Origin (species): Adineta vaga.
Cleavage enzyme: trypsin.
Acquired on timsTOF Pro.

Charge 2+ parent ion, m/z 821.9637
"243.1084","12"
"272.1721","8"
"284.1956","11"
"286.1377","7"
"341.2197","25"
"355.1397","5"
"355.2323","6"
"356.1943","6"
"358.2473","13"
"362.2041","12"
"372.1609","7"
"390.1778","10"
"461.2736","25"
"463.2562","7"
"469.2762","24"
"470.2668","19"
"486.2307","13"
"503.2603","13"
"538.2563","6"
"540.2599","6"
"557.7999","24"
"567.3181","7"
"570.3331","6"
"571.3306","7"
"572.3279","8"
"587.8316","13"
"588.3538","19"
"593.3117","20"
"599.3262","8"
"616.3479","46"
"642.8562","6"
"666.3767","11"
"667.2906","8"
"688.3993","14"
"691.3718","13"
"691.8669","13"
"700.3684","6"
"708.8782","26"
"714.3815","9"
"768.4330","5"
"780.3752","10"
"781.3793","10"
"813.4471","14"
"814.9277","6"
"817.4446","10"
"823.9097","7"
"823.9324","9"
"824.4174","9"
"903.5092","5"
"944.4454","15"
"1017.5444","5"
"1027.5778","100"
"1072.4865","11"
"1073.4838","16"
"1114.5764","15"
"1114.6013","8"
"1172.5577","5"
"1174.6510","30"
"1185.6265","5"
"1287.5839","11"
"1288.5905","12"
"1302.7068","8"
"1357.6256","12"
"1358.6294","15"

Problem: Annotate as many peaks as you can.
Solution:
internal-NQ 243.1084
b3 341.2197
internal-INQ 356.1943
y3 362.2041
internal-NQF 390.1778
y4 461.2736
b4 469.2762
internal-INQF 503.2603
internal-PLENI 567.3181
y10²⁺ 587.8316
a5 588.3538
b5-NH3 599.3262
b5 616.3479
y11-H2O²⁺ 642.8562
y6 688.3993
y12-NH3²⁺ 700.3684
y12²⁺ 708.8782
precursor-NH3²⁺ 813.4471
y7 817.4446
y9 1027.5778
y10 1174.6510
y11 1302.7068

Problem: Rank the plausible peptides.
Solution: LINQFPLENIVTNK
Certainty: 99%
Apparently also in the isolation window: AIVADVEYLEFEDK, charge 2, m/z 820.91; its peaks: b3 284.1956, b4 355.2323, y4 538.2563, y5 667.2906, y6 780.3752, y8 1072.4865, y11 1357.6256